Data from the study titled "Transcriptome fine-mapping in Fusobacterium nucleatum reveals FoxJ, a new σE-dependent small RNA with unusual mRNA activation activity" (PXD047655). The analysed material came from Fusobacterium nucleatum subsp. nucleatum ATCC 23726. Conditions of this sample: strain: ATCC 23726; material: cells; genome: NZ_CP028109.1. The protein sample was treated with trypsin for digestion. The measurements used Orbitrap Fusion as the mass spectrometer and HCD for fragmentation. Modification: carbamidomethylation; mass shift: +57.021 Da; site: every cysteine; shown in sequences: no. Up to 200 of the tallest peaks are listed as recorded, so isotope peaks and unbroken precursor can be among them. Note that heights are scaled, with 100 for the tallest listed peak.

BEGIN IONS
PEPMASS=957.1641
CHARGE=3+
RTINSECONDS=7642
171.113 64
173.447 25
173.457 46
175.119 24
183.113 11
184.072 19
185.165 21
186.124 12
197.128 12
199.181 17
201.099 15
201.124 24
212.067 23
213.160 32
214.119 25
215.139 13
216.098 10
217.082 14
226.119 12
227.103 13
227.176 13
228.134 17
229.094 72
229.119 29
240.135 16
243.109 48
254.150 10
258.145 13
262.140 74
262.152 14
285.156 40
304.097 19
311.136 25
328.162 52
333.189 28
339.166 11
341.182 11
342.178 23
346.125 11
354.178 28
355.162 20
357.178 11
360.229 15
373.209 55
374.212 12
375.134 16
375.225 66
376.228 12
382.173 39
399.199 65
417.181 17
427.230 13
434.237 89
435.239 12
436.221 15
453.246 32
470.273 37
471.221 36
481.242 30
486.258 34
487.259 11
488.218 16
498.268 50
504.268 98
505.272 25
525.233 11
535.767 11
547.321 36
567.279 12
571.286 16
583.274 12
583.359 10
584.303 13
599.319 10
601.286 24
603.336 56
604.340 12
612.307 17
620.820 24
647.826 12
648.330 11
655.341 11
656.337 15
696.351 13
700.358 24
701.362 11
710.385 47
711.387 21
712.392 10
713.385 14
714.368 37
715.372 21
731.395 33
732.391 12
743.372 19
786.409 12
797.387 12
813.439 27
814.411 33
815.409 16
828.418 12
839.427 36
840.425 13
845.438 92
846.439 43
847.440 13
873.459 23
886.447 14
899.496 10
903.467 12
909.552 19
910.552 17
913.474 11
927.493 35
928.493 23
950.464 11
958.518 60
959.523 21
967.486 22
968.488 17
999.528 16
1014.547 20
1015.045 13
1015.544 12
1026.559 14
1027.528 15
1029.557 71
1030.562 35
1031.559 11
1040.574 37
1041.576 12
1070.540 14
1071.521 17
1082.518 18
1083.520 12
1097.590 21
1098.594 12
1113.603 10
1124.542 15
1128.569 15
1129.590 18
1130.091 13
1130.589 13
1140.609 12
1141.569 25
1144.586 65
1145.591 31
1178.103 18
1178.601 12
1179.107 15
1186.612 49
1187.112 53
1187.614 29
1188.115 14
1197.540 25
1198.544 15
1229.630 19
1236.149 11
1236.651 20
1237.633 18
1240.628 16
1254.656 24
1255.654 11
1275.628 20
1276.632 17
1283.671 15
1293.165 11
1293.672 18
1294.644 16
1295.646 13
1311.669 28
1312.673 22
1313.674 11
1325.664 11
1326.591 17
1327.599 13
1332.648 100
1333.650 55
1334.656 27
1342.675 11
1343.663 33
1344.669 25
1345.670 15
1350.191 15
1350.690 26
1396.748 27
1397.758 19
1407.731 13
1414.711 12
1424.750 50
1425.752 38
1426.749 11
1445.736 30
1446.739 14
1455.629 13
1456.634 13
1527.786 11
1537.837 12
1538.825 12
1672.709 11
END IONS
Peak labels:
- y2, 262.140
- y3, 375.225
- y4, 504.268
- y5, 603.336
- y6, 731.395
- y7, 845.438
- y9, 1029.557
- y10, 1144.586
- y11, 1275.628
- y12, 1332.648
- y13, 1445.736
- y18++, 1014.547
- y20++, 1129.590
- y21++, 1186.612
- y22++, 1236.149
- y23++, 1293.165
- y24++, 1350.191
- b2, 171.113
- b3, 285.156
- b4, 399.199
- b5, 498.268
- b6, 612.307
- b11, 1240.628
- b11++, 620.820
- b12, 1311.669
- b12++, 656.337
- b13, 1424.750
- b14, 1537.837
- y4-H2O, 486.258
- y6-H2O, 713.385
- y6-NH3, 714.368
- y7-NH3, 828.418
- y21-NH3++, 1178.103
- b4-NH3, 382.173
- b5-NH3, 481.242
- b12-NH3, 1294.644
- b12-NH3++, 647.826
- b13-NH3, 1407.731
- a5, 470.273
- a12, 1283.671
- a13, 1396.748
- internal-VN-CO, 186.124
- internal-LL-CO, 199.181
- internal-NN-CO, 201.099
- internal-VE-CO, 201.124
- internal-VN, 214.119
- internal-NT, 216.098
- internal-LL, 227.176
- internal-LN, 228.134
- internal-NN, 229.094
- internal-VE, 229.119
- internal-NQ, 243.109
- internal-GMD, 304.097
- internal-VNN, 328.162
- internal-QVE-H2O, 339.166
- internal-NQV, 342.178
- internal-QVE, 357.178
- internal-GMDA, 375.134
- internal-LGMD, 417.181
- internal-VNNV, 427.230
- internal-NQVE, 471.221
- y3 M+1, 376.228
- y4-H2O M+1, 487.259
- y4 M+1, 505.272
- y5 M+1, 604.340
- b12-NH3++ M+1, 648.330
- y6-NH3 M+1, 715.372
- y6 M+1, 732.391
- y7 M+1, 846.439
- y7 M+2, 847.440
- y18++ M+1, 1015.045
- y18++ M+2, 1015.544
- y9 M+1, 1030.562
- y9 M+2, 1031.559
- y20++ M+1, 1130.091
- y20++ M+2, 1130.589
- y10 M+1, 1145.591
- y21-NH3++ M+1, 1178.601
- y21-NH3++ M+2, 1179.107
- y21++ M+1, 1187.112
- y21++ M+2, 1187.614
- y21++ M+3, 1188.115
- y22++ M+1, 1236.651
- y11 M+1, 1276.632
- y23++ M+1, 1293.672
- b12-NH3 M+1, 1295.646
- b12 M+1, 1312.673
- b12 M+2, 1313.674
- y12 M+1, 1333.650
- y12 M+2, 1334.656
- y24++ M+1, 1350.690
- a13 M+1, 1397.758
- b13 M+1, 1425.752
- b13 M+2, 1426.749
- y13 M+1, 1446.739
Top hit: AVNNVNTEIREALLGMDALNQVEIDK (firm, 99%)
Modifications: none; Calculated mass: 2868.4651 Da; Precursor mass error: +1.9 ppm; Matched intensity: 57%; From protein: Enolase (eno, Q8RI55); Position in protein: 67-92; Species: Fusobacterium nucleatum
Probably co-isolated: VGDTVEVLITGLSEEEDDQEYITASR, 3+, precursor 956.79. Ions: y1 175.119, y2 262.152, y3 333.189, y4 434.237, y5 547.321, b6 601.286, y6 710.385, b8 813.439, y7 839.427, y8 967.486, y9 1082.518, y10 1197.540, y11 1326.591, y12 1455.629